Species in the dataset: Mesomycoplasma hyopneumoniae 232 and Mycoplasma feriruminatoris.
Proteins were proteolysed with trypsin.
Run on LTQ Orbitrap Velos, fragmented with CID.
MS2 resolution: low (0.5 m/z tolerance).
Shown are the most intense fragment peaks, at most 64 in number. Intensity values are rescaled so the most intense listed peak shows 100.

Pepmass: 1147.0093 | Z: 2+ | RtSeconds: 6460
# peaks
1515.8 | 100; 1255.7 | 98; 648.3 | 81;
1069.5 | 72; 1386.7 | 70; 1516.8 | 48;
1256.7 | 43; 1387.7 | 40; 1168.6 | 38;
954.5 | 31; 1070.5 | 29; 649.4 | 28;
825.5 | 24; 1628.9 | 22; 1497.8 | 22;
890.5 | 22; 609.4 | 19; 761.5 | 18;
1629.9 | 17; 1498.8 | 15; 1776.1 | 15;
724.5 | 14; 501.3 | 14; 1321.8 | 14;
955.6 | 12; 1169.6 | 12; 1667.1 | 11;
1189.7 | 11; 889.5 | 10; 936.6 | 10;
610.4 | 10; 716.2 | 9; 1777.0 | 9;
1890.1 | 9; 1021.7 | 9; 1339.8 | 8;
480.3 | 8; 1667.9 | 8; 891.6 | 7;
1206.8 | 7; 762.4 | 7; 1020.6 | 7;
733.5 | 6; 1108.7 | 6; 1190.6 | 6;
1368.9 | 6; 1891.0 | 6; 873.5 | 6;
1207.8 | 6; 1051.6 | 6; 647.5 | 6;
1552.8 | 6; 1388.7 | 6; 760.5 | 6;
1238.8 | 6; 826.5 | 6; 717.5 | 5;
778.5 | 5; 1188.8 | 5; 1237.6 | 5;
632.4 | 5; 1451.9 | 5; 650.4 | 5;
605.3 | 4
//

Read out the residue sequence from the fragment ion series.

In neutral form, the 2+ precursor at m/z 1147.0093 has a mass of 2292.004 Da.

Start at 19.018 (water plus a proton) and follow the y series from the C-terminus:
y(n) 480.3: +461.3 = residues not identified by this step
y(n) 609.4: +129.1 = E
y(n) 724.5: +115.1 = D
y(n) 825.5: +101.0 = T
y(n) 954.5: +129.0 = E
y(n) 1069.5: +115.0 = D
y(n) 1168.6: +99.1 = V
y(n) 1255.7: +87.1 = S
y(n) 1386.7: +131.0 = M
y(n) 1515.8: +129.1 = E
y(n) 1628.9: +113.1 = L/I
y(n) 1776.1: +147.2 = F
y(n) 1890.1: +114.0 = N
Interval from the last y ion to the full peptide (MH+): 402.9 = residues not identified by this step

b series, reading in from the N-terminus, initial value a proton (1.007):
b(n) 778.5: +777.5 = residues not identified by this step
b(n) 1339.8: +561.3 = residues not identified by this step

These singly charged ions give only part of the sequence: <402.9>NFLEMSVDETDE<461.3>. Mass does not tell L from I, so L stands for either.

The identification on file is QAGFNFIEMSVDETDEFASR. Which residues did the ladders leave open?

Gap 402.9 -> QAGF (403.186)
Gap 461.3 -> FASR (461.239)
The whole peptide comes to 2292.000 Da, against 2292.004 measured.

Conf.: confident, 99%
What each peak is: y_4 at 480.3, y_5 at 609.4, y_6 at 724.5, y_7 at 825.5, y_8 at 954.5, y_9 at 1069.5, y_10 at 1168.6, y_11 at 1255.7, y_12 at 1386.7, y_13 at 1515.8, y_14 at 1628.9, y_15 at 1776.1, y_16 at 1890.1, b_7 at 778.5, b_12 at 1339.8, y_9-H2O at 1051.6, y_11-H2O at 1237.6, y_13-H2O at 1497.8, b_5-NH3 at 501.3, b_6-H2O at 647.5, b_6-NH3 at 648.3, b_7-H2O at 760.5, b_7-NH3 at 761.5, b_8-H2O at 889.5, b_8-NH3 at 890.5, b_9-H2O at 1020.6, b_9-NH3 at 1021.7, b_10-NH3 at 1108.7, b_11-H2O at 1206.8, b_12-H2O at 1321.8, b_14-NH3 at 1552.8, y_8-H2O or y_16-H2O 2+ at 936.6, y_5 isotope at 610.4, b_6-NH3 isotope at 649.4, b_7-NH3 isotope at 762.4, y_7 isotope at 826.5, b_8-NH3 isotope at 891.6, y_8 isotope at 955.6, y_9 isotope at 1070.5, y_10 isotope at 1169.6, y_11 isotope at 1256.7, y_12 isotope at 1387.7, y_13-H2O isotope at 1498.8, y_13 isotope at 1516.8, y_14 isotope at 1629.9, y_15 isotope at 1777.0, y_16 isotope at 1891.0